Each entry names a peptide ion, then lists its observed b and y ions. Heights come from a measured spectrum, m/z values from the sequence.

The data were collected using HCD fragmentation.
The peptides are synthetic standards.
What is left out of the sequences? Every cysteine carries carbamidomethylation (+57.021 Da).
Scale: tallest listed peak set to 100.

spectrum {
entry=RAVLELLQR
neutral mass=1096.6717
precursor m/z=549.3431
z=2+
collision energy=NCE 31
| Peak | mass | norm. int. | assignment |
| ---: | ---: | ---: | ---: |
| 1 | 175.119 | 100 | y1 |
| 2 | 228.146 | 3 | b2 |
| 3 | 303.178 | 4 | y2 |
| 4 | 327.214 | 4 | b3 |
| 5 | 398.258 | 4 | b7 2+ |
| 6 | 416.262 | 4 | y3 |
| 7 | 440.298 | 7 | b4 |
| 8 | 529.346 | 63 | y4 |
| 9 | 569.341 | 87 | b5 |
| 10 | 658.388 | 15 | y5 |
| 11 | 682.425 | 74 | b6 |
| 12 | 771.472 | 17 | y6 |
| 13 | 795.509 | 74 | b7 |
| 14 | 870.541 | 28 | y7 |
| 15 | 923.567 | 83 | b8 |
| 16 | 941.578 | 84 | y8 |
}

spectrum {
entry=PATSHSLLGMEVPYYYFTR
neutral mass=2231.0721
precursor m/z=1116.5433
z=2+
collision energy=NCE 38
| Peak | mass | norm. int. | assignment |
| ---: | ---: | ---: | ---: |
| 1 | 169.097 | 21 | b2 |
| 2 | 175.119 | 36 | y1 |
| 3 | 270.145 | 17 | b3 |
| 4 | 276.167 | 4 | y2 |
| 5 | 357.177 | 15 | b4 |
| 6 | 423.235 | 7 | y3 |
| 7 | 494.236 | 34 | b5 |
| 8 | 581.268 | 36 | b6 |
| 9 | 586.298 | 19 | y4 |
| 10 | 694.352 | 19 | b7 |
| 11 | 749.362 | 8 | y5 |
| 12 | 807.436 | 8 | b8 |
| 13 | 864.457 | 5 | b9 |
| 14 | 1009.478 | 76 | y7 |
| 15 | 1108.546 | 46 | y8 |
| 16 | 1124.541 | 13 | b11 |
| 17 | 1237.589 | 27 | y9 |
| 18 | 1368.629 | 17 | y10 |
| 19 | 1425.651 | 100 | y11 |
| 20 | 1538.735 | 42 | y12 |
| 21 | 1651.819 | 22 | y13 |
| 22 | 1738.851 | 7 | y14 |
}

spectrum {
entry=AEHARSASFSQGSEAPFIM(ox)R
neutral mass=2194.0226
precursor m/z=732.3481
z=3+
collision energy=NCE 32
| Peak | mass | norm. int. | assignment |
| ---: | ---: | ---: | ---: |
| 1 | 175.119 | 9 | y1 |
| 2 | 201.087 | 6 | b2 |
| 3 | 322.154 | 7 | y2 |
| 4 | 338.146 | 14 | b3 |
| 5 | 340.183 | 34 | y5 2+ |
| 6 | 362.180 | 7 | b7 2+ |
| 7 | 375.702 | 5 | y6 2+ |
| 8 | 405.696 | 21 | b8 2+ |
| 9 | 435.238 | 9 | y3 |
| 10 | 479.230 | 20 | b9 2+ |
| 11 | 522.747 | 33 | b10 2+ |
| 12 | 565.284 | 6 | b5 |
| 13 | 582.307 | 12 | y4 |
| 14 | 586.776 | 23 | b11 2+ |
| 15 | 615.286 | 19 | b12 2+ |
| 16 | 658.803 | 20 | b13 2+ |
| 17 | 679.360 | 100 | y5 |
| 18 | 693.330 | 4 | y12 2+ |
| 19 | 723.324 | 38 | b14 2+ |
| 20 | 750.397 | 35 | y6 |
| 21 | 758.842 | 12 | b15 2+ |
| 22 | 810.385 | 21 | b8 |
| 23 | 879.439 | 27 | y7 |
| 24 | 929.449 | 19 | y17 2+ |
| 25 | 957.454 | 38 | b9 |
| 26 | 966.471 | 24 | y8 |
| 27 | 1023.493 | 48 | y9 |
| 28 | 1044.486 | 25 | b10 |
| 29 | 1172.544 | 9 | b11 |
| 30 | 1229.566 | 6 | b12 |
| 31 | 1238.583 | 4 | y11 |
| 32 | 1445.640 | 6 | b14 |
| 33 | 1516.677 | 7 | b15 |
}

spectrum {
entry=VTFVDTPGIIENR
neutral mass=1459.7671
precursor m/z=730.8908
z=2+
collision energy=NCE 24
| Peak | mass | norm. int. | assignment |
| ---: | ---: | ---: | ---: |
| 1 | 175.119 | 2 | y1 |
| 2 | 201.123 | 17 | b2 |
| 3 | 289.162 | 8 | y2 |
| 4 | 348.192 | 30 | b3 |
| 5 | 399.727 | 5 | y7 2+ |
| 6 | 418.204 | 13 | y3 |
| 7 | 447.260 | 17 | b4 |
| 8 | 450.251 | 3 | y8 2+ |
| 9 | 531.289 | 20 | y4 |
| 10 | 557.299 | 2 | y10 2+ |
| 11 | 562.287 | 12 | b5 |
| 12 | 630.833 | 22 | y11 2+ |
| 13 | 644.373 | 2 | y5 |
| 14 | 663.335 | 15 | b6 |
| 15 | 681.357 | 4 | y12 2+ |
| 16 | 701.394 | 7 | y6 |
| 17 | 798.447 | 100 | y7 |
| 18 | 899.495 | 27 | y8 |
| 19 | 930.493 | 3 | b9 |
| 20 | 1014.521 | 58 | y9 |
| 21 | 1043.577 | 1 | b10 |
| 22 | 1113.590 | 21 | y10 |
| 23 | 1260.658 | 12 | y11 |
}

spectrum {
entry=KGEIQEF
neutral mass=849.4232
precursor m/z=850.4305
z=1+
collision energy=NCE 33
| Peak | mass | norm. int. | assignment |
| ---: | ---: | ---: | ---: |
| 1 | 166.086 | 26 | y1 |
| 2 | 186.124 | 13 | b2 |
| 3 | 315.166 | 67 | b3 |
| 4 | 423.187 | 11 | y3 |
| 5 | 428.250 | 100 | b4 |
| 6 | 556.309 | 47 | b5 |
| 7 | 685.352 | 57 | b6 |
}

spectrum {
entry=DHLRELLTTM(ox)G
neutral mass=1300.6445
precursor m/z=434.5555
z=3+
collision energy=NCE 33
| Peak | mass | norm. int. | assignment |
| ---: | ---: | ---: | ---: |
| 1 | 223.075 | 18 | y2 |
| 2 | 253.093 | 80 | b2 |
| 3 | 261.643 | 8 | b4 2+ |
| 4 | 326.164 | 28 | b5 2+ |
| 5 | 366.177 | 12 | b3 |
| 6 | 382.706 | 100 | b6 2+ |
| 7 | 439.248 | 64 | b7 2+ |
| 8 | 489.772 | 24 | b8 2+ |
| 9 | 522.278 | 53 | b4 |
| 10 | 540.296 | 4 | b9 2+ |
| 11 | 651.321 | 10 | b5 |
| 12 | 764.405 | 27 | b6 |
| 13 | 877.489 | 15 | b7 |
| 14 | 978.537 | 4 | b8 |
}

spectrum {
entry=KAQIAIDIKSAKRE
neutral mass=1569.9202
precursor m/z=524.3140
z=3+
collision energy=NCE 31
| Peak | mass | norm. int. | assignment |
| ---: | ---: | ---: | ---: |
| 1 | 148.060 | 9 | y1 |
| 2 | 200.139 | 3 | b2 |
| 3 | 295.666 | 6 | y5 2+ |
| 4 | 328.198 | 3 | b3 |
| 5 | 359.714 | 19 | y6 2+ |
| 6 | 416.256 | 100 | y7 2+ |
| 7 | 432.257 | 3 | y3 |
| 8 | 441.282 | 6 | b4 |
| 9 | 473.769 | 6 | y8 2+ |
| 10 | 503.294 | 9 | y4 |
| 11 | 512.319 | 6 | b5 |
| 12 | 530.311 | 3 | y9 2+ |
| 13 | 565.830 | 16 | y10 2+ |
| 14 | 590.326 | 62 | y5 |
| 15 | 622.372 | 19 | y11 2+ |
| 16 | 625.403 | 6 | b6 |
| 17 | 686.401 | 22 | y12 2+ |
| 18 | 718.421 | 16 | y6 |
| 19 | 721.920 | 41 | y13 2+ |
| 20 | 740.430 | 44 | b7 |
| 21 | 853.514 | 9 | b8 |
| 22 | 946.532 | 6 | y8 |
}

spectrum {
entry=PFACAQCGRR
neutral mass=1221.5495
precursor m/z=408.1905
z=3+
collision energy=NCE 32
| Peak | mass | norm. int. | assignment |
| ---: | ---: | ---: | ---: |
| 1 | 175.119 | 14 | y1 |
| 2 | 245.128 | 7 | b2 |
| 3 | 274.640 | 1 | y4 2+ |
| 4 | 316.166 | 2 | b3 |
| 5 | 338.669 | 1 | y5 2+ |
| 6 | 374.188 | 6 | y6 2+ |
| 7 | 388.242 | 1 | y3 |
| 8 | 454.203 | 19 | y7 2+ |
| 9 | 489.721 | 79 | y8 2+ |
| 10 | 548.272 | 2 | y4 |
| 11 | 563.256 | 100 | y9 2+ |
| 12 | 676.331 | 2 | y5 |
| 13 | 747.368 | 2 | y6 |
}

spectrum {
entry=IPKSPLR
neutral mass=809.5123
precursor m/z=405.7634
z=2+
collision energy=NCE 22
| Peak | mass | norm. int. | assignment |
| ---: | ---: | ---: | ---: |
| 1 | 175.119 | 1 | y1 |
| 2 | 211.144 | 5 | b2 |
| 3 | 300.695 | 12 | y5 2+ |
| 4 | 339.239 | 2 | b3 |
| 5 | 349.221 | 100 | y6 2+ |
| 6 | 385.256 | 3 | y3 |
| 7 | 472.288 | 12 | y4 |
| 8 | 600.383 | 15 | y5 |
| 9 | 697.436 | 14 | y6 |
}

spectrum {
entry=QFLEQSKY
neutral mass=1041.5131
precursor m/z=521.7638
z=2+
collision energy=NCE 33
| Peak | mass | norm. int. | assignment |
| ---: | ---: | ---: | ---: |
| 1 | 182.081 | 97 | y1 |
| 2 | 276.134 | 29 | b2 |
| 3 | 310.176 | 78 | y2 |
| 4 | 384.200 | 9 | y6 2+ |
| 5 | 389.218 | 14 | b3 |
| 6 | 397.208 | 76 | y3 |
| 7 | 431.227 | 42 | b7 2+ |
| 8 | 518.261 | 11 | b4 |
| 9 | 525.267 | 58 | y4 |
| 10 | 646.320 | 4 | b5 |
| 11 | 654.309 | 100 | y5 |
| 12 | 733.352 | 6 | b6 |
| 13 | 767.393 | 73 | y6 |
| 14 | 861.446 | 11 | b7 |
| 15 | 914.462 | 18 | y7 |
}

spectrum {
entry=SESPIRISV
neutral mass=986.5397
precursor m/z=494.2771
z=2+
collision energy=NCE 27
| Peak | mass | norm. int. | assignment |
| ---: | ---: | ---: | ---: |
| 1 | 118.086 | 5 | y1 |
| 2 | 205.118 | 10 | y2 |
| 3 | 217.082 | 79 | b2 |
| 4 | 304.114 | 25 | b3 |
| 5 | 318.202 | 2 | y3 |
| 6 | 342.724 | 41 | y6 2+ |
| 7 | 386.240 | 44 | y7 2+ |
| 8 | 392.222 | 2 | b7 2+ |
| 9 | 435.738 | 4 | b8 2+ |
| 10 | 474.303 | 8 | y4 |
| 11 | 587.388 | 10 | y5 |
| 12 | 670.352 | 5 | b6 |
| 13 | 684.440 | 77 | y6 |
| 14 | 771.472 | 100 | y7 |
| 15 | 783.436 | 6 | b7 |
| 16 | 870.468 | 5 | b8 |
}

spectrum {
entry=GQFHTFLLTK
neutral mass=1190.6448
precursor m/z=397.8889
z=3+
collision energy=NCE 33
| Peak | mass | norm. int. | assignment |
| ---: | ---: | ---: | ---: |
| 1 | 147.113 | 76 | y1 |
| 2 | 186.087 | 29 | b2 |
| 3 | 248.160 | 100 | y2 |
| 4 | 286.135 | 11 | b5 2+ |
| 5 | 333.156 | 1 | b3 |
| 6 | 361.245 | 53 | y3 |
| 7 | 430.255 | 30 | y7 2+ |
| 8 | 470.215 | 3 | b4 |
| 9 | 474.329 | 25 | y4 |
| 10 | 503.790 | 8 | y8 2+ |
| 11 | 571.262 | 2 | b5 |
| 12 | 621.397 | 20 | y5 |
| 13 | 718.331 | 1 | b6 |
| 14 | 722.445 | 36 | y6 |
| 15 | 859.504 | 2 | y7 |
}

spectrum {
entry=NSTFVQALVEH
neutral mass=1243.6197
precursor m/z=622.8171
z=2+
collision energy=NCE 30
| Peak | mass | norm. int. | assignment |
| ---: | ---: | ---: | ---: |
| 1 | 156.077 | 50 | y1 |
| 2 | 202.082 | 61 | b2 |
| 3 | 285.119 | 100 | y2 |
| 4 | 303.130 | 20 | b3 |
| 5 | 348.687 | 3 | y6 2+ |
| 6 | 384.188 | 44 | y3 |
| 7 | 398.222 | 7 | y7 2+ |
| 8 | 450.198 | 10 | b4 |
| 9 | 471.756 | 3 | y8 2+ |
| 10 | 497.272 | 27 | y4 |
| 11 | 549.267 | 6 | b5 |
| 12 | 568.309 | 53 | y5 |
| 13 | 696.367 | 57 | y6 |
| 14 | 748.362 | 4 | b7 |
| 15 | 795.436 | 70 | y7 |
| 16 | 942.504 | 54 | y8 |
| 17 | 1043.552 | 26 | y9 |
| 18 | 1130.584 | 3 | y10 |
}

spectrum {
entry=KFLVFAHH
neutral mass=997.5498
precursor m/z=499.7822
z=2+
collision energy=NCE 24
| Peak | mass | norm. int. | assignment |
| ---: | ---: | ---: | ---: |
| 1 | 156.077 | 100 | y1 |
| 2 | 276.171 | 21 | b2 |
| 3 | 293.136 | 8 | y2 |
| 4 | 364.173 | 11 | y3 |
| 5 | 389.255 | 11 | b3 |
| 6 | 435.735 | 8 | y7 2+ |
| 7 | 488.323 | 16 | b4 |
| 8 | 511.241 | 36 | y4 |
| 9 | 610.310 | 33 | y5 |
| 10 | 635.392 | 5 | b5 |
| 11 | 706.429 | 7 | b6 |
| 12 | 723.394 | 65 | y6 |
| 13 | 843.488 | 56 | b7 |
| 14 | 870.462 | 79 | y7 |
}